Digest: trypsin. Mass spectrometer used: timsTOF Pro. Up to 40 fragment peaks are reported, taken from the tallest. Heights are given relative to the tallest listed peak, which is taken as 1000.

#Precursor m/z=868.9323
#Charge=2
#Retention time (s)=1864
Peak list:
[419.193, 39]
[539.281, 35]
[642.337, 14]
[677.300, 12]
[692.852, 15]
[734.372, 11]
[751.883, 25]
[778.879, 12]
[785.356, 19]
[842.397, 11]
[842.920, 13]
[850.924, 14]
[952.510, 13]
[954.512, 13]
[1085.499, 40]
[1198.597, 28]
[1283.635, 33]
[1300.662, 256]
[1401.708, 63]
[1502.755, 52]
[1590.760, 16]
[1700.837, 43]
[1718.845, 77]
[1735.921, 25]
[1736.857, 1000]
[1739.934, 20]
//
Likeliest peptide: SFTTPNHNSVIYQTK (prob. 99%)
Modifications: none
Calculated monoisotopic mass: 1735.8529 Da
Error: -1.7 ppm
Intensity explained: 84%
Bond coverage: 7 of 14
Order not shown by the fragments: S1-F2, P5-H7, N8-V10, Y12-T14
Explained peaks: {"419.193": "b4-H2O", "539.281": "y4", "751.883": "y13++", "785.356": "b7", "952.510": "y8", "1085.499": "b10", "1283.635": "y11-NH3", "1300.662": "y11", "1401.708": "y12", "1502.755": "y13", "1590.760": "b14", "1736.857": "parent"}